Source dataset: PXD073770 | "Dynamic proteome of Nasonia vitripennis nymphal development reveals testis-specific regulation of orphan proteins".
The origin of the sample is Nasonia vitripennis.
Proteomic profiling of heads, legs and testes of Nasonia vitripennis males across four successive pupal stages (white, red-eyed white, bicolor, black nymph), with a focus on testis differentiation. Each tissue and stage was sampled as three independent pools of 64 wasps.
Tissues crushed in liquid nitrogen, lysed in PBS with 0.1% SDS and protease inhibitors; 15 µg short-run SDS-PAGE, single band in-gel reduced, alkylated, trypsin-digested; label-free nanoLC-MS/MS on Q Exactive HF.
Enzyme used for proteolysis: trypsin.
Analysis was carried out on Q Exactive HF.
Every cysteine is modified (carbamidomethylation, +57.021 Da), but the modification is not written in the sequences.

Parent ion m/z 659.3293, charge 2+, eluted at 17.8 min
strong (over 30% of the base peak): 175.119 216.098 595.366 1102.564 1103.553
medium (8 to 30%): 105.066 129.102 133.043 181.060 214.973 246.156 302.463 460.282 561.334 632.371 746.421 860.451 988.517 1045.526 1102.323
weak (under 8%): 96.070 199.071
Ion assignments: y1 (175.119); y2 (246.156); y4 (460.282); y5 (561.334); y6 (632.371); y7 (746.421); y8 (860.451); y10 (988.517); y11 (1045.526); y12 (1102.564); b2 (216.098); b2-NH3 (199.071)
Assignment: SQGGGANNATTLAR (secure)
Modified residues: none | Elemental formula: C51H88N20O21 | Theoretical neutral mass: 1316.6433 Da | Matched intensity: 64% | Cleavages seen: 10 of 13 | Source protein: Mitochondrial-processing peptidase subunit beta (100115333, A0A7M6UG10) | Position in protein: 314-327 | Precursor neutral mass: 1316.644 Da